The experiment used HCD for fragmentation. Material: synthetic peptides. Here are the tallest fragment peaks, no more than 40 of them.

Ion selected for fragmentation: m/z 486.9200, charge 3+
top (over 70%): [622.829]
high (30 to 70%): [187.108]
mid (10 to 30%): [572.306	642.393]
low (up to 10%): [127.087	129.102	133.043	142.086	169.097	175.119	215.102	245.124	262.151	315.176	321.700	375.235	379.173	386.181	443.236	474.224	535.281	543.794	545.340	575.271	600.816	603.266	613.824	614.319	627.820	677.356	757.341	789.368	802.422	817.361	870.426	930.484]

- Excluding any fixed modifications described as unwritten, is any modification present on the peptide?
  The answer is yes: carbamidomethylation on C7.

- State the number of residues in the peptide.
  The peptide has 13 residues.

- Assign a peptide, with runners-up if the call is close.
  DVTGRQC[Carbamidomethyl]PGLLSR, probability 0.99

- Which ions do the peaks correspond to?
  622.83 (y_11²⁺) | 187.11 (a_2) | 642.39 (y_6) | 572.31 (y_10²⁺) | 215.10 (b_2) | 545.34 (y_5) | 375.24 (y_3) | 614.32 (y_11-NH3²⁺) | 321.70 (y_6²⁺) | 175.12 (y_1) | 613.82 (y_11-H2O²⁺) | 262.15 (y_2) | 802.42 (y_7) | 315.18 (internal-TGR) | 817.36 (b_7) | 245.12 (y_2-NH3) | 930.48 (y_8) | 443.24 (internal-TGRQ) | 543.79 (y_9²⁺) | 789.37 (a_7) | 133.04 (immonium C(cam)) | 535.28 (y_9-NH3²⁺)

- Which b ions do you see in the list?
  b2 and b7.

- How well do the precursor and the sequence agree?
  Error -1.9 ppm vs. calculated m/z 486.9209.

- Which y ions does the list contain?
  y1, y2, y3, y5, y6, y7, y8, y9, y10 and y11.

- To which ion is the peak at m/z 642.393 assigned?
  The ion y_6 gives the peak at m/z 642.393; it corresponds to the last 6 residues (PGLLSR), charge 1+.